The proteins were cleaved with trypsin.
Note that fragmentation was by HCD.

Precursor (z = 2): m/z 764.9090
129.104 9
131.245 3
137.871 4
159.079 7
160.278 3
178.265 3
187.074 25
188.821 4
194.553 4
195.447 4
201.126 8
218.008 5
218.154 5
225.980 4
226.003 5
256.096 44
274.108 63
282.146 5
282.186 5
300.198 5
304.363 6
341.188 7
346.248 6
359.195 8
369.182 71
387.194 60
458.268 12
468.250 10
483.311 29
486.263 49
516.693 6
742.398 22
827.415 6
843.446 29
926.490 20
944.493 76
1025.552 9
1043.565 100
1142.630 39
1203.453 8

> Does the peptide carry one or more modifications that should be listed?
Nope.

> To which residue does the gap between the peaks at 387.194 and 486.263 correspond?
The separation is 99.069, consistent with valine (V) at residue mass 99.068.

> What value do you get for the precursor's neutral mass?
1527.803 Da, calculated as (m/z − 1.00728) × 2.

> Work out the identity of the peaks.
ion	m/z
y1-18	129.104
a2	159.079
b2	187.074
y2-17	201.126
y2	218.154
b3-18	256.096
b3	274.108
int SLV-18	282.186
int SLV	300.198
y3	346.248
b4-18	369.182
b4	387.194
a5	458.268
b5-18	468.250
y4	483.311
b5	486.263
y7	742.398
y8	843.446
y9-18	926.490
y9	944.493
y10-18	1025.552
y10	1043.565
y11	1142.630

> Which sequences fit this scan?
DASLVVTTSGDHKAK (confident)

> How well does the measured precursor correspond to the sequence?
Theory gives m/z 764.9019; the error is then +9.3 ppm.